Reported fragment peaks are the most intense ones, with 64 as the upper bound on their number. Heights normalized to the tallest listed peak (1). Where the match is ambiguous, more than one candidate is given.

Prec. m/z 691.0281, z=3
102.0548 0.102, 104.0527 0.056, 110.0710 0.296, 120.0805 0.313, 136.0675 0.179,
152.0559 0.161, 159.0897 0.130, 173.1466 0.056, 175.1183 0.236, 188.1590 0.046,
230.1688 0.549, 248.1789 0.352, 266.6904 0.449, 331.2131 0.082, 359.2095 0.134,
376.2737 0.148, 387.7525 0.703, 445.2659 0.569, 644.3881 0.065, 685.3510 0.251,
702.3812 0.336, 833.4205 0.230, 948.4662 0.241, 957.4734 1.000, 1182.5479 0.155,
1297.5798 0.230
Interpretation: (tmt)-ETLEMFSDDIEK(tmt)R
Confidence: 0.99
PTMs: a TMT 6/10/11-plex tag on the N-terminus and a TMT 6/10/11-plex tag on K12
Chemical formula: C84[13C]8H149N19[15N]2O30S
Error: -4.1 ppm
Share of listed intensity explained: 63%
Protein's organism: Homo sapiens
Measured neutral mass: 2070.062 Da
Peak assignments: y(1) 175.1183, y(2) 2+ 266.6904, y(3) 2+ 331.2131, y(4) 2+ 387.7525, y(5) 2+ 445.2659, y(9) 2+ 685.3510, b(1) 359.2095, b(4) 702.3812, b(5) 833.4205, b(8) 1182.5479, b(9) 1297.5798, y(3)-NH3 644.3881, immonium E 102.0548, immonium M 104.0527, immonium F 120.0805, cleaved tag 230.1688

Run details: Organism: Homo sapiens. The sample: strain: NCI-H1155; material: cells; health: lung cancer cell line; dose: 1 µM; time: 3 h; extract: IMAC phosphopeptide enrichment; tmt channels: DMSO vehicle, foretinib, cabozantinib (duplicates each). Digestion: trypsin. Tandem mass spectra were obtained on Q Exactive.